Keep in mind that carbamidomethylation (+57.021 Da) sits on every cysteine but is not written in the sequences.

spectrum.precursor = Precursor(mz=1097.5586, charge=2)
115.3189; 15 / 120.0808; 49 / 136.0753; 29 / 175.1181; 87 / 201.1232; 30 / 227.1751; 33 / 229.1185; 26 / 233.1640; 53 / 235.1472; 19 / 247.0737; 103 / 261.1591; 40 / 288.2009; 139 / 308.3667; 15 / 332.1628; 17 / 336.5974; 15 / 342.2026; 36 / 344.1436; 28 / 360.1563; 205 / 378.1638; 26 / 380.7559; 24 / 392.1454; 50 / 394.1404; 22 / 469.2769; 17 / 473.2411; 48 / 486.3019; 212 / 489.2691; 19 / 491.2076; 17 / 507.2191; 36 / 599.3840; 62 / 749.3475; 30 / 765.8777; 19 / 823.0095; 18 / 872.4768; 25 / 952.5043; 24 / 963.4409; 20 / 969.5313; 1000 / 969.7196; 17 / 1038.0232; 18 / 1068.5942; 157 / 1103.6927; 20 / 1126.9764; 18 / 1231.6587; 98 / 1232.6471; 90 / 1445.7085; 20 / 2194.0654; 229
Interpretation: MDILFEDVYVPGSE(me)VPTLR
Conf.: outside chance, 35%
Other contenders: none
Observed mass: 2193.103 Da
Annotation: y1 at 175.1181; y2 at 288.2009; y4 at 486.3019; y8 at 872.4768; y9 at 969.5313; y10 at 1068.5942; y11 at 1231.6587; b2 at 247.0737; b3 at 360.1563; b4 at 473.2411; b6 at 749.3475; b8 at 963.4409; y4-NH3 at 469.2769; y9-NH3 at 952.5043; a3 at 332.1628; internal-DI-CO at 201.1232; internal-IL at 227.1751; internal-DI at 229.1185; internal-LF-CO at 233.1640; internal-LF at 261.1591; internal-DIL at 342.2026; internal-EDV at 344.1436; internal-DVY at 378.1638; internal-FED at 392.1454; internal-DILF at 489.2691; internal-FEDV at 491.2076; imm. F at 120.0808; imm. Y at 136.0753

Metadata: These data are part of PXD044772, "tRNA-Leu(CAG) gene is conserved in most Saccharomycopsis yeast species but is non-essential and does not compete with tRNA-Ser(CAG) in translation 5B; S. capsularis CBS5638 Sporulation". Sample source (organism): Saccharomycopsis capsularis. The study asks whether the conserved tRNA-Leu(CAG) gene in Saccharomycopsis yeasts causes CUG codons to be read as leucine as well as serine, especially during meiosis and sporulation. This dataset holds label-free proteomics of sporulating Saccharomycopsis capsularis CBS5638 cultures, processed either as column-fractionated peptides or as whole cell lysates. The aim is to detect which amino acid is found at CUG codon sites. Recorded for this sample: strain: CBS5638; material: cells; treatment: sporulation; time: 24 days; medium: YM agar. The proteins were cleaved with trypsin. Which instrument? Q Exactive. Charge deconvolution was applied to those fragments whose charge was readable.